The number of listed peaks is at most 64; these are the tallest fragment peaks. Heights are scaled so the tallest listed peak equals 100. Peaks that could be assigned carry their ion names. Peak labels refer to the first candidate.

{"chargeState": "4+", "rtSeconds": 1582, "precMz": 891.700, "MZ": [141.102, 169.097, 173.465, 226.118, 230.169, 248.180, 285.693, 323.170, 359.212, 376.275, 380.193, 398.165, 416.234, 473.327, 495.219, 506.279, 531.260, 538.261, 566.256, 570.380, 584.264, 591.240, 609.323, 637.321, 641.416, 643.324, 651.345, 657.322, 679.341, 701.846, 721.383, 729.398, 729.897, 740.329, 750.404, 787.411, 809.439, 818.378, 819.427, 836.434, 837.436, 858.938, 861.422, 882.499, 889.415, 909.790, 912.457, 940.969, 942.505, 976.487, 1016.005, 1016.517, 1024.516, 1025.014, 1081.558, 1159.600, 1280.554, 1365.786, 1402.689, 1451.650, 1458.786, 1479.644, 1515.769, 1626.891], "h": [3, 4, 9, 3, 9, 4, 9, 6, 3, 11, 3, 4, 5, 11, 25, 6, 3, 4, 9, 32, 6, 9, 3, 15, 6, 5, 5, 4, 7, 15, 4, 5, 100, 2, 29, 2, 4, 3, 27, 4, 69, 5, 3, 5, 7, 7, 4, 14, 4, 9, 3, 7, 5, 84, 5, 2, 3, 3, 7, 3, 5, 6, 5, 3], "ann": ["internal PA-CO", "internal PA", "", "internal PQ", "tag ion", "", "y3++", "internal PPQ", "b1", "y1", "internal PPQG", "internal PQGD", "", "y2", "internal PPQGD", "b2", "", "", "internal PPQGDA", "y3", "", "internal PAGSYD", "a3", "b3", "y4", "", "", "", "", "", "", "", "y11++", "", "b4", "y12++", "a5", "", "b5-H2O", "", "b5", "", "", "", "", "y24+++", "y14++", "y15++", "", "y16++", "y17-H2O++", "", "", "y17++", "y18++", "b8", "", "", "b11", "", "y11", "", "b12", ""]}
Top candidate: (tmt)-EFMLSPPQGDALPAGSYDPGRDTYQAPPK(tmt) (confident, 99%)
Formula: C154[13C]8H245N37[15N]2O49S; Monoisotopic mass: 3562.7808 Da; Explained intensity: 80%; Bonds covered: 17 of 28; From protein: Aconitate hydratase, mitochondrial (CTHT_0048840, G0SB45); Taxon: Chaetomium thermophilum; Neutral mass: 3562.771 Da; Residues whose order the peaks leave open: P6-Q8, G9-A11, S16-Y17, P19-Q25

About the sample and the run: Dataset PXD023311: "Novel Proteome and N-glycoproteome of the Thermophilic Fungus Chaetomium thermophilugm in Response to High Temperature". The origin of the sample is Thermochaetoides thermophila. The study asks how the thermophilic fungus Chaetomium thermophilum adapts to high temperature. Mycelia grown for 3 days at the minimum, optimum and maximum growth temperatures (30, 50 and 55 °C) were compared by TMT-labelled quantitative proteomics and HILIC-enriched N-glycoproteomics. Peptides were generated by digestion with trypsin. Acquired on Q Exactive Plus with HCD.